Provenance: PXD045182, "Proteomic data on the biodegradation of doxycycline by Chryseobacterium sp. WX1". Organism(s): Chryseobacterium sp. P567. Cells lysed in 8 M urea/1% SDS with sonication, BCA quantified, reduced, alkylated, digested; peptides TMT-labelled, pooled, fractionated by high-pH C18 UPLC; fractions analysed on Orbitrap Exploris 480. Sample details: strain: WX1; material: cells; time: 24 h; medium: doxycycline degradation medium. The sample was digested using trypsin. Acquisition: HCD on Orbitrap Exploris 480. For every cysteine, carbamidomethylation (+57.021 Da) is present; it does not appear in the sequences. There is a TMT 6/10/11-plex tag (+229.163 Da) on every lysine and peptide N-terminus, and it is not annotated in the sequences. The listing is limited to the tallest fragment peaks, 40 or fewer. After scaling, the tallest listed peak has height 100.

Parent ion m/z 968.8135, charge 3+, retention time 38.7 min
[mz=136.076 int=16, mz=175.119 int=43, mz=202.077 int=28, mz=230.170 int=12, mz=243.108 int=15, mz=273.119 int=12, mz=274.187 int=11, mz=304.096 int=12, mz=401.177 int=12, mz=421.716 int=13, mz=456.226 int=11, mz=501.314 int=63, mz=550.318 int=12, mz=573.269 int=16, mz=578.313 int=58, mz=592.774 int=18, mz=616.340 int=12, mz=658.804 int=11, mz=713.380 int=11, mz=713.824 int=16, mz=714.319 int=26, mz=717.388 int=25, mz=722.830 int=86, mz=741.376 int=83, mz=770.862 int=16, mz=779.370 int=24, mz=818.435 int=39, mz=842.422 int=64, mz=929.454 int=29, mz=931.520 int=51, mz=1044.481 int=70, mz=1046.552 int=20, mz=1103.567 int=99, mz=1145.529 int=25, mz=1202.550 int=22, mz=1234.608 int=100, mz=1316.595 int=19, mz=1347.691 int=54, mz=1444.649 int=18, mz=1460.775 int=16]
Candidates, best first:
  GAGYYTSDTGNQLIMGDLTTDNLVR (confident)
Modifications: only the fixed ones; Formula: C121[13C]4H199N32[15N]O44S; Precursor mass error: +0.4 ppm; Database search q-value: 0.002; Source protein: RagB/SusD family nutrient uptake outer membrane protein (EU348_04205, A0A411DJG9); Location: 59-83; Neutral mass: 2903.419 Da; Order not fixed by the main ion series: G1-Y4, N22-L23
Labelled peaks:
[mz=136.076 int=16 = Imm-Y, mz=175.119 int=43 = y1, mz=202.077 int=28 = unassigned, mz=230.170 int=12 = whole tag, mz=243.108 int=15 = internal-NQ, mz=273.119 int=12 = internal-TGN, mz=274.187 int=11 = y2, mz=304.096 int=12 = internal-MGD, mz=401.177 int=12 = internal-TGNQ, mz=421.716 int=13 = unassigned, mz=456.226 int=11 = unassigned, mz=501.314 int=63 = y4, mz=550.318 int=12 = a4, mz=573.269 int=16 = unassigned, mz=578.313 int=58 = b4, mz=592.774 int=18 = unassigned, mz=616.340 int=12 = y5, mz=658.804 int=11 = unassigned, mz=713.380 int=11 = a5, mz=713.824 int=16 = unassigned, mz=714.319 int=26 = unassigned, mz=717.388 int=25 = y6, mz=722.830 int=86 = unassigned, mz=741.376 int=83 = b5, mz=770.862 int=16 = unassigned, mz=779.370 int=24 = unassigned, mz=818.435 int=39 = y7, mz=842.422 int=64 = b6, mz=929.454 int=29 = b7, mz=931.520 int=51 = y8, mz=1044.481 int=70 = b8, mz=1046.552 int=20 = y9, mz=1103.567 int=99 = y10, mz=1145.529 int=25 = b9, mz=1202.550 int=22 = b10, mz=1234.608 int=100 = y11, mz=1316.595 int=19 = b11, mz=1347.691 int=54 = y12, mz=1444.649 int=18 = b12, mz=1460.775 int=16 = y13]